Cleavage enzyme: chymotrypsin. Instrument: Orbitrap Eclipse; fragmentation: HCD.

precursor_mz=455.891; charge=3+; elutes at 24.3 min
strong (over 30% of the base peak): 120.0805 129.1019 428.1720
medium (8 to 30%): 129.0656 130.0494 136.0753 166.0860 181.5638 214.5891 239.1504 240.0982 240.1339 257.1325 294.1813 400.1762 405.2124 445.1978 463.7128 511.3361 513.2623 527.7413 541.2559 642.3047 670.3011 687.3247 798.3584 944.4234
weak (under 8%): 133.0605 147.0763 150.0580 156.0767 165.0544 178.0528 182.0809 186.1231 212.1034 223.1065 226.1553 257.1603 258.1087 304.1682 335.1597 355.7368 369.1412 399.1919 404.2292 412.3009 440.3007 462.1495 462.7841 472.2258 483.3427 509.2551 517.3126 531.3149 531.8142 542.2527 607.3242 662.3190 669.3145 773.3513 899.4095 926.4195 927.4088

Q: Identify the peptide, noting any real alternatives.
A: QC[+57.0215]RIEQEQKF (firm)

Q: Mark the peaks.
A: 120.0805 (imm(F)) | 166.0860 (y1) | 214.5891 (b3-NH3 2+) | 240.0982 (EQ-H2O internal) | 257.1603 (QK internal) | 258.1087 (EQ internal) | 294.1813 (y2) | 335.1597 (b5-H2O 2+) | 399.1919 (b6-H2O 2+) | 404.2292 (y3-H2O) | 405.2124 (y3-NH3) | 428.1720 (b3-NH3) | 445.1978 (b3) | 463.7128 (b7-H2O 2+) | 527.7413 (b8-H2O 2+) | 541.2559 (b4-NH3) | 662.3190 (y5-NH3) | 669.3145 (b5-H2O) | 670.3011 (b5-NH3) | 687.3247 (b5) | 798.3584 (b6-NH3) | 926.4195 (b7-H2O) | 944.4234 (b7)

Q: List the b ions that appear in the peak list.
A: b3, b5 and b7.

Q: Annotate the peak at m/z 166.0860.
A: Peak m/z 166.0860 -> y1: the last residue (F), charge 1+.

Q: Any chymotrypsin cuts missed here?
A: No missed sites.